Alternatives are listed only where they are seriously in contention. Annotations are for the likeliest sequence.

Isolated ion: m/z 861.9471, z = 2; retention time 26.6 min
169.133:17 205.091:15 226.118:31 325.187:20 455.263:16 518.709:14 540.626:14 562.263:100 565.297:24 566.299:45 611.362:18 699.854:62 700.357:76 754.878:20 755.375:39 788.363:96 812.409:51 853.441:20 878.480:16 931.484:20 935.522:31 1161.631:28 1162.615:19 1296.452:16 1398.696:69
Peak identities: 562.263 (y5); 788.363 (y7 +PE); 1398.696 (y13); 699.854 (y13²⁺); 812.409 (y15²⁺ +PQ); 325.187 (b3 +VPQ); 935.522 (b9); 1161.631 (b11 +PE); 754.878 (y14-H2O²⁺); 755.375 (y14-NH3²⁺); 169.133 (a2); 853.441 (parent-NH3²⁺); 226.118 (internal PQ); 700.357 (y13²⁺ iso1)
Possible sequences:
* VPQPGNTKIPEPGC(cam)TK | 90%
PTMs: carbamidomethylation on C14 | Calculated monoisotopic mass: 1721.8771 Da | Precursor mass error: +1.5 ppm

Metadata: enzyme=trypsin. Spectra were acquired on Q Exactive HF.